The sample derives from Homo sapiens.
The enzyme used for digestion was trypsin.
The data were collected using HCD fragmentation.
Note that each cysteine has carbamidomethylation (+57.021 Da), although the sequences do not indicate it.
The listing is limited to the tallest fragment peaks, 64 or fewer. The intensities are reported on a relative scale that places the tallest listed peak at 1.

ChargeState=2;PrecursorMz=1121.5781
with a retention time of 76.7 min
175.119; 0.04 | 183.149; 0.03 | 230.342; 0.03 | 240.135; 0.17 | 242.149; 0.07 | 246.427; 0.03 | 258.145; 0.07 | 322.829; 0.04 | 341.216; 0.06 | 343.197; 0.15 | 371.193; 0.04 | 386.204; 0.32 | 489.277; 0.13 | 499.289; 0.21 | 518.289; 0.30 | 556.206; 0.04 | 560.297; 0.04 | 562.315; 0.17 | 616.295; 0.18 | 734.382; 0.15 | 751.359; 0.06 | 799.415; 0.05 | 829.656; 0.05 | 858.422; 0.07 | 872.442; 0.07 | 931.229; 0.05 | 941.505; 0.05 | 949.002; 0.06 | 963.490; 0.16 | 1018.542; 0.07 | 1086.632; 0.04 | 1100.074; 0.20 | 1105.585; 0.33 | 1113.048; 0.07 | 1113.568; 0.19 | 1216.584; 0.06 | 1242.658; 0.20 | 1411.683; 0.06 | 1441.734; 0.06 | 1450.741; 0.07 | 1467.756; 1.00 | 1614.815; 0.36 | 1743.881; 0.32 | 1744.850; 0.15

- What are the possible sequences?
  [+43.0058]-TIQIEFPQHSSSLLESLNR, high

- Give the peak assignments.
  175.119: y1 | 489.277: y4 | 1018.542: y9 | 1105.585: y10 | 1242.658: y11 | 1467.756: y13 | 734.382: y13++ | 1614.815: y14 | 1743.881: y15 | 258.145: b2 | 386.204: b3 | 499.289: b4 | 872.442: b7 | 1450.741: y13-NH3 | 799.415: y14-NH3++ | 240.135: b2-H2O | 1113.048: precursor-NH3++ | 242.149: IQ internal | 371.193: QIE internal